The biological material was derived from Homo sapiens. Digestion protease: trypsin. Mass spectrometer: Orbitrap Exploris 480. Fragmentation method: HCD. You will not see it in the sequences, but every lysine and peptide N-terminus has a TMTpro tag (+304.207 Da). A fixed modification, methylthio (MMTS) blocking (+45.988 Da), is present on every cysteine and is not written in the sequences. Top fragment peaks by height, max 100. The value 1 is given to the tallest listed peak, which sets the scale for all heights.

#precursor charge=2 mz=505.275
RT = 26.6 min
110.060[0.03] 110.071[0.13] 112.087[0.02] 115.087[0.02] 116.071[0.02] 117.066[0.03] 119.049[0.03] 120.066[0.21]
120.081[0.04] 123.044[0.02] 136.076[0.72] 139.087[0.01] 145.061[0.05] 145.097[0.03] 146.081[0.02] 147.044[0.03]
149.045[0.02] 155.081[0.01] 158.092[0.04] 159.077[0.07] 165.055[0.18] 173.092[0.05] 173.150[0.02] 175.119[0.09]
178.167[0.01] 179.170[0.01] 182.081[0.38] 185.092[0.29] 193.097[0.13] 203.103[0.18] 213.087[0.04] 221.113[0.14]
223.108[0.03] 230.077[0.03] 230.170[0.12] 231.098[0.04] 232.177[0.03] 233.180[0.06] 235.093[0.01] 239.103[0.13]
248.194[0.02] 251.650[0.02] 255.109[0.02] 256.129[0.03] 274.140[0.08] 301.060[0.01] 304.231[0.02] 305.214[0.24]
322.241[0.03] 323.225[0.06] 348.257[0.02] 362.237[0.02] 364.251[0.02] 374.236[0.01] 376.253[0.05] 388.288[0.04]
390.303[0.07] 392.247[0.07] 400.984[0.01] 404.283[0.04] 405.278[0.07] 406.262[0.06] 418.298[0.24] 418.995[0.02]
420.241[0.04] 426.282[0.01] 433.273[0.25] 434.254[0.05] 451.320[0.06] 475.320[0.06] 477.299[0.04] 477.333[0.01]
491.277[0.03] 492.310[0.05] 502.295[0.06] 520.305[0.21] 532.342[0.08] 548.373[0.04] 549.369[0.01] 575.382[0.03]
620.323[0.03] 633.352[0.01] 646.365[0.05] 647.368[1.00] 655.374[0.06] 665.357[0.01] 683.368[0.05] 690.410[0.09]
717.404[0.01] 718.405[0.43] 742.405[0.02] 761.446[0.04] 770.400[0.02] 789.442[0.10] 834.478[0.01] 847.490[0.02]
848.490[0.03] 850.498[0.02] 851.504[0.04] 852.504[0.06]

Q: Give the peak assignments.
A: y1+ = 120.066, y2+ = 221.113, b1+ = 418.298, b2+ = 475.320, b3+ = 532.342, b4+ = 647.368, b5+ = 718.405, b6+ = 789.442, y2-H2O+ = 203.103, y3-H2O+ = 274.140, a1+ = 390.303, a5+ = 690.410, a6+ = 761.446, int. GGD = 230.077, tag ion = 305.214

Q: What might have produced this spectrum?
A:
- IGGDAATT - 0.99

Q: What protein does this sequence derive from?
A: Far upstream element-binding protein 2 (KHSRP, Q92945), residues 88 to 95.